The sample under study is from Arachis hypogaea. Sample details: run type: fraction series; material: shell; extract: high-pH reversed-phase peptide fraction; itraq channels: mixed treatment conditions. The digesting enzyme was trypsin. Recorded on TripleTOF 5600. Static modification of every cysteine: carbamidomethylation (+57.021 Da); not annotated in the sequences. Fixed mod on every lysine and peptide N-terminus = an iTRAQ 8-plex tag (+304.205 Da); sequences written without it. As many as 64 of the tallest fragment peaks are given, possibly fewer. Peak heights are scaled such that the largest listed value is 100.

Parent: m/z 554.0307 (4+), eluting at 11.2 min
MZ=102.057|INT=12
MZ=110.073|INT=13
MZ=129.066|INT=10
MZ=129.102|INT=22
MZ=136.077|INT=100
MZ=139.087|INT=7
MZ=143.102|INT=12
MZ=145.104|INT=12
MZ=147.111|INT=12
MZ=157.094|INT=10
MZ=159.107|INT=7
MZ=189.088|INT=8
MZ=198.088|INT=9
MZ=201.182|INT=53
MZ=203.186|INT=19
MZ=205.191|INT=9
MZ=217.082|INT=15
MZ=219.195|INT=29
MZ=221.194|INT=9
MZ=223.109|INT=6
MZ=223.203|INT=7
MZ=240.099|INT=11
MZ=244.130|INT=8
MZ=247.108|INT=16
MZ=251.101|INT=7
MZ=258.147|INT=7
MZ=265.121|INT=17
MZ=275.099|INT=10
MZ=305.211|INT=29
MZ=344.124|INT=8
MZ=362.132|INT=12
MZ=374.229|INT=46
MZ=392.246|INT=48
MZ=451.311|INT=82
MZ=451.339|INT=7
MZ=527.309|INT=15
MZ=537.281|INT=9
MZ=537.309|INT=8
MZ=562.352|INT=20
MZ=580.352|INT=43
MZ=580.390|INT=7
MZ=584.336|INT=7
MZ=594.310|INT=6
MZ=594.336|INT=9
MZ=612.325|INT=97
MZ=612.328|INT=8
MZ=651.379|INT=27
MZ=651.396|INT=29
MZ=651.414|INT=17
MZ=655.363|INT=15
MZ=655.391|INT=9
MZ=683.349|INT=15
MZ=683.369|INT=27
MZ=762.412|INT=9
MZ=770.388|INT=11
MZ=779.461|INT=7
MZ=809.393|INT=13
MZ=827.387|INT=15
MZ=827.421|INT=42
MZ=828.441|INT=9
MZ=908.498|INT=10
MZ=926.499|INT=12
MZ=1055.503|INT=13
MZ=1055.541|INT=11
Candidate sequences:
  SYGASGVEYSEQAEK [99%]
Modified residues: only the fixed ones
Formula: C82[13C]14H149N23[15N]2O34
Monoisotopic mass: 2212.1109 Da
Precursor mass error: -7.8 ppm
Order not fixed by the main ion series: Y2-G3, Y9-S10
Identified fragments:
mz,ion
451.311,y1
580.352,y2
651.396,y3
779.461,y4
908.498,y5
392.246,b1
612.328,b3
683.369,b4
770.388,b5
827.421,b6
926.499,b7
1055.541,b8
562.352,y2-H2O
594.310,b3-H2O
527.309,a2
584.336,a3
244.130,internal-SGV
102.057,imm E
136.077,imm Y
305.211,tag ion